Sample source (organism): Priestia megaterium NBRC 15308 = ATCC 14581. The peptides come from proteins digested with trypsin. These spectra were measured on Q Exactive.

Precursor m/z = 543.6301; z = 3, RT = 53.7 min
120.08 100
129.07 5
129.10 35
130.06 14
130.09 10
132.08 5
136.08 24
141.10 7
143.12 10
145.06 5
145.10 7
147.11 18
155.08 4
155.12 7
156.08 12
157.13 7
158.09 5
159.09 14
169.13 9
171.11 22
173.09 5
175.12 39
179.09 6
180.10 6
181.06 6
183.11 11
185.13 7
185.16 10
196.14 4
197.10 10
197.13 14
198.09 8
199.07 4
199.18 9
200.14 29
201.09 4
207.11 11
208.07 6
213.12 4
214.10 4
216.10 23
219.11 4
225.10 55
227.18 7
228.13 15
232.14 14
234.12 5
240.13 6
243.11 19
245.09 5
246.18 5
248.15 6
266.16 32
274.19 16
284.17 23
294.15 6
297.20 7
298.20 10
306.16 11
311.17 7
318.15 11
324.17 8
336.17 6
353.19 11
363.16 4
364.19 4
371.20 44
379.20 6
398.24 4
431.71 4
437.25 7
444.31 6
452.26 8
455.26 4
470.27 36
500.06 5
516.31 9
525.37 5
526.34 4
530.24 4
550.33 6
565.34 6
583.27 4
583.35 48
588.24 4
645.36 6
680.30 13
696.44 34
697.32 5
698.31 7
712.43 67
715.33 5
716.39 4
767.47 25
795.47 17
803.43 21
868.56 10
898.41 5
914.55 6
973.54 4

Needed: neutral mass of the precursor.
The calculation (m/z − 1.00728) × 3 returns 1627.868 Da.

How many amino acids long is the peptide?
15 amino acid residues.

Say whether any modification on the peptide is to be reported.
None to report.

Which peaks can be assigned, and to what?
120.08 -> immonium F, 129.10 -> y1-H2O, 130.09 -> y1-NH3, 143.12 -> a2, 147.11 -> y1, 171.11 -> b2, 240.13 -> b3-H2O, 266.16 -> y2-H2O, 284.17 -> y2, 306.16 -> VSH-H2O internal, 324.17 -> VSH internal, 353.19 -> y3-H2O, 363.16 -> TNF internal, 371.20 -> y3, 437.25 -> LVSH internal, 452.26 -> y4-H2O, 470.27 -> y4, 565.34 -> y5-H2O, 583.35 -> y5, 696.44 -> y6, 697.32 -> b7-H2O, 698.31 -> b7-NH3, 715.33 -> b7, 767.47 -> y7, 914.55 -> y8

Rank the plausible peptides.
LGSQNTNFALLVSHK (confidence 99%)

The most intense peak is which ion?
Peak at m/z 120.08, assigned immonium F: the immonium ion of phenylalanine.

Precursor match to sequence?
The theoretical value, m/z 543.6300, yields a relative error of +0.2 ppm.